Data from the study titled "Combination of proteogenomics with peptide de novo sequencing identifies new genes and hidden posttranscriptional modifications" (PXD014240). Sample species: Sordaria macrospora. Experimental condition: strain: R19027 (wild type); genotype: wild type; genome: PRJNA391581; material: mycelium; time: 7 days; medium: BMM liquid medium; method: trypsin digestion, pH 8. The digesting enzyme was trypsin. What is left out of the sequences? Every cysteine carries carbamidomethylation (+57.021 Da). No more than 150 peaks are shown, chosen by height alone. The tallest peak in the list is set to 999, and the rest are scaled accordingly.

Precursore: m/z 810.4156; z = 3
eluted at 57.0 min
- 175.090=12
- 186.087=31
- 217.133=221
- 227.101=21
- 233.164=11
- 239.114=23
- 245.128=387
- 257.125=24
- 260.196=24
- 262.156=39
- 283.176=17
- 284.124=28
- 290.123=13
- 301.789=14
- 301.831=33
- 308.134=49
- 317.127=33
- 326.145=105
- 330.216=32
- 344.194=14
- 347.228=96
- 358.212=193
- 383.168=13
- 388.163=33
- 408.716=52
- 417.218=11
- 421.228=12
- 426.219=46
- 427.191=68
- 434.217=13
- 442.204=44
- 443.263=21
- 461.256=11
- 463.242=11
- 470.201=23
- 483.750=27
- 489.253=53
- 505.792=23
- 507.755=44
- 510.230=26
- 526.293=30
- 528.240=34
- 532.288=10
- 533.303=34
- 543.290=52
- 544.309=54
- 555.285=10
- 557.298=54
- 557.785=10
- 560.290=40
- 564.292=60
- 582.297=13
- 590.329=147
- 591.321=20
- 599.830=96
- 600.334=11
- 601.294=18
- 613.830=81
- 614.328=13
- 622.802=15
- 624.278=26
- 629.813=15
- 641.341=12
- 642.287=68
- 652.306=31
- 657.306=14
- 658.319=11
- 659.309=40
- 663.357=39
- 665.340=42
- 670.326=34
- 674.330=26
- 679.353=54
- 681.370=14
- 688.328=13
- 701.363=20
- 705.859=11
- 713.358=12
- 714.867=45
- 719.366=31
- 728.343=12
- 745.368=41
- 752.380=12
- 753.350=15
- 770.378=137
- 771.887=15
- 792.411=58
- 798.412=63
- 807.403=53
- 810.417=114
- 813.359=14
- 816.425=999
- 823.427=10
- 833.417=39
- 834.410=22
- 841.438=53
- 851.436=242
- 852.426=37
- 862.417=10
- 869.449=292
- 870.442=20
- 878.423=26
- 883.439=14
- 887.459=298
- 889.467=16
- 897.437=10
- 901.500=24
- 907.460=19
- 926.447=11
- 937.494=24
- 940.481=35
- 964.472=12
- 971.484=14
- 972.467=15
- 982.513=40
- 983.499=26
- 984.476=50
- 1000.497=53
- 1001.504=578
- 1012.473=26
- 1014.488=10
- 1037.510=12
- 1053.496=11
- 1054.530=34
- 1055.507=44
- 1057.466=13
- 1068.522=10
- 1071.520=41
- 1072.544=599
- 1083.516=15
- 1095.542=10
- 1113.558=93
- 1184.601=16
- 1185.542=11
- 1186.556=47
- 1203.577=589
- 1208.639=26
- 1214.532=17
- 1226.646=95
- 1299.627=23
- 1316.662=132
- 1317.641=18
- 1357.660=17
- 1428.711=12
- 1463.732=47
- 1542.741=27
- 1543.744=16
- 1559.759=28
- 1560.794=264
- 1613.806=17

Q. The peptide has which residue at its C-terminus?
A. K (lysine).

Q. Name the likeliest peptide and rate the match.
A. TSHTTNKVPFIMANAPEGWSLK
Posterior probability: 99%

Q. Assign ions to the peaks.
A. 186.087 internal AN, 217.133 internal PF-CO, 227.101 internal PE, 239.114 internal HT, 245.128 internal PF, 257.125 internal ANA, 260.196 y2, 284.124 internal PEG, 308.134 b3-H2O, 317.127 internal MAN, 326.145 b3, 344.194 internal TNK, 347.228 y3, 358.212 internal PFI, 388.163 internal MANA, 408.716 y7 2+, 426.219 b8-H2O 2+, 427.191 b4, 443.263 internal TNKV, 470.201 internal PEGW, 483.750 b9 2+, 489.253 internal PFIM, 510.230 b5-H2O, 528.240 b5, 533.303 y4, 560.290 internal PFIMA, 590.329 y5, 613.830 b11 2+, 614.328 b11 2+ isotope, 624.278 b6-H2O, 642.287 b6, 674.330 internal PFIMAN, 679.353 b12 2+, 701.363 y6-H2O, 705.859 b13-H2O 2+, 714.867 b13 2+, 719.366 y6, 752.380 b7-H2O, 753.350 b7-NH3, 770.378 b7, 771.887 b14 2+, 798.412 y7-H2O, 807.403 b15 2+, 810.417 precursor 3+, 816.425 y7, 851.436 b8-H2O, 852.426 b8-NH3, 869.449 b8, 887.459 y8, 983.499 y9-H2O, 984.476 y9-NH3, 1001.504 y9, 1054.530 y10-H2O, 1055.507 y10-NH3, 1072.544 y10, 1095.542 b10-H2O, 1113.558 b10, 1186.556 y11-NH3, 1203.577 y11, 1208.639 b11-H2O, 1226.646 b11, 1299.627 y12-NH3, 1316.662 y12, 1428.711 b13, 1463.732 y13, 1560.794 y14, 1613.806 b15

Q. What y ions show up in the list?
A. y2, y3, y4, y5, y6, y7, y8, y9, y10, y11, y12, y13 and y14.

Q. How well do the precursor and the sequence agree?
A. Expected m/z 810.4142; deviation +1.7 ppm.

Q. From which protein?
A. 2,3-bisphosphoglycerate-independent phosphoglycerate mutase (SMACR_03693, A0A8S9A4J1), residues 464 to 485.

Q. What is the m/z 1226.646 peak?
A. What appears at m/z 1226.646 is b11, namely the first 11 residues (TSHTTNKVPFI), charge 1+.